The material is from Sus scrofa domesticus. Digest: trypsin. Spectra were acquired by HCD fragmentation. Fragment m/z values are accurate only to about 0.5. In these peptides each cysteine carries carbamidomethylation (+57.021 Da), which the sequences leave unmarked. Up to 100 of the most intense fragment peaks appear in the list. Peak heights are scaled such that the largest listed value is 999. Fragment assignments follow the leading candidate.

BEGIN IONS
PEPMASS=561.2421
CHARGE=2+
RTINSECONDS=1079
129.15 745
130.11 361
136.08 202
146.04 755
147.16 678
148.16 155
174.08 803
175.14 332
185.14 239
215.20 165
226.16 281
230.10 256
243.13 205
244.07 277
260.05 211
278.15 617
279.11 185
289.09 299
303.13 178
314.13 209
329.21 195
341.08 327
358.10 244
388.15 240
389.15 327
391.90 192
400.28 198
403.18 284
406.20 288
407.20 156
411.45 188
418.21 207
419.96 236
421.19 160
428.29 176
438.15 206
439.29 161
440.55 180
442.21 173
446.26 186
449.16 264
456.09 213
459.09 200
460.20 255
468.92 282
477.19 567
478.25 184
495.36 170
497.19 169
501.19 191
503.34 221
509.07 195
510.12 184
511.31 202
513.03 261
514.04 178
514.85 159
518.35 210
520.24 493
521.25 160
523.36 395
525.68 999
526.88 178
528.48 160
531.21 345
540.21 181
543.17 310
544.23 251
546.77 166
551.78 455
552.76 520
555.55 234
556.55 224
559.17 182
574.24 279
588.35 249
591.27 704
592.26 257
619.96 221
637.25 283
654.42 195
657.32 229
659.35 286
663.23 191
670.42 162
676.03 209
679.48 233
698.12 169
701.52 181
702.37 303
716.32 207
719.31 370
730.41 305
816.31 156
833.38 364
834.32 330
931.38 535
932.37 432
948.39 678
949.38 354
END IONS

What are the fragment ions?
y2: 278.15
y3: 406.20
y4: 477.19
y5: 591.27
y6: 719.31
y7: 833.38
y8: 948.39
b1: 174.08
b2: 289.09
b3: 403.18
b4: 531.21
b6: 716.32
y1-H2O: 129.15
y3-H2O: 388.15
y4-NH3: 460.20
y5-NH3: 574.24
a1: 146.04
y7-NH3 or a7: 816.31
y4 13C: 478.25
y5 13C: 592.26
y8 13C: 949.38

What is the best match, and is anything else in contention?
* [Acetyl]-MDNQNAQMK: 99%

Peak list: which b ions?
b1, b2, b3, b4 and b6.

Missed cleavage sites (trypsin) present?
Missed sites: 0.

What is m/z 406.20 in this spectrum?
For m/z 406.20, the assignment is y3: the last 3 residues (QMK), charge 1+.

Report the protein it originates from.
Phospholipid scramblase (A0A8D2C112), residues 1 to 9; it is shared, with other genes numbering 1.